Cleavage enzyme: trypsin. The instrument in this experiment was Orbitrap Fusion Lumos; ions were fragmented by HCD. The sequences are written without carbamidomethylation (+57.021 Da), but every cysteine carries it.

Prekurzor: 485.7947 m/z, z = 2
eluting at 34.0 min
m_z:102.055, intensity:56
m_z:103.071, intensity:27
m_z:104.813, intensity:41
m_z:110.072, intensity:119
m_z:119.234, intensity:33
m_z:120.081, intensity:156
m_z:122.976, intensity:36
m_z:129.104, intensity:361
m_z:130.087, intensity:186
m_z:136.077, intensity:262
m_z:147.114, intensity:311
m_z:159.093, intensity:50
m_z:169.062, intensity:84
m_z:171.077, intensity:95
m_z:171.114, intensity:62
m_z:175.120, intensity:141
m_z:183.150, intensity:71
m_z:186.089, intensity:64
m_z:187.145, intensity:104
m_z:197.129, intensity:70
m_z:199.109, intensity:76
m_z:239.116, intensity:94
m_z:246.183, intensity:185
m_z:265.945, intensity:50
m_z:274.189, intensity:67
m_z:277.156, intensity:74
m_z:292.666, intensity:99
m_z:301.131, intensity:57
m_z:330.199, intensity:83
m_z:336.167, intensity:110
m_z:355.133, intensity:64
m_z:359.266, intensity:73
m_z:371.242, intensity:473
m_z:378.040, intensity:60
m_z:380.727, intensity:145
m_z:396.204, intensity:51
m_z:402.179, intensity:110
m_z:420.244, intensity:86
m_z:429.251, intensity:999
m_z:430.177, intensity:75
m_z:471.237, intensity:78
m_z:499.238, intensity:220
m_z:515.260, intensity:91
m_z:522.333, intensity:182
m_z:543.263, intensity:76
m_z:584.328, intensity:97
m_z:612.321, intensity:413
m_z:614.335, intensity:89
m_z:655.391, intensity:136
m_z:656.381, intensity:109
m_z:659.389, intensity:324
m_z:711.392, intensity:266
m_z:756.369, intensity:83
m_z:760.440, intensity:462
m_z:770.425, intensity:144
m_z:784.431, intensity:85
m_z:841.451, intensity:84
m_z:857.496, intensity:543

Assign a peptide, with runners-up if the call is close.
IPTHYIVK
Assignment confidence: secure, 99%
Runners-up: none in contention

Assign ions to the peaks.
110.072 -> immonium H | 129.104 -> y1-H2O+ | 130.087 -> y1-NH3+ | 136.077 -> immonium Y | 147.114 -> y1+ | 171.114 -> int(PT-CO) | 183.150 -> a2+ | 199.109 -> int(PT) | 239.116 -> int(TH) | 246.183 -> y2+ | 277.156 -> int(YI) | 301.131 -> int(HY) | 330.199 -> y5++ | 336.167 -> int(PTH) | 359.266 -> y3+ | 380.727 -> y6++ | 402.179 -> int(THY) | 420.244 -> y7-H2O++ | 429.251 -> y7++ | 522.333 -> y4+ | 612.321 -> b5+ | 659.389 -> y5+ | 711.392 -> int(PTHYIV) | 760.440 -> y6+ | 857.496 -> y7+

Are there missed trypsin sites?
It has none.

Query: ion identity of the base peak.
At m/z 429.251 the ion is y7++, which denotes the last 7 residues (PTHYIVK), charge 2+.

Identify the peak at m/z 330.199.
The signal at m/z 330.199 is annotated y5++: the last 5 residues (HYIVK), charge 2+.

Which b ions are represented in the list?
b5.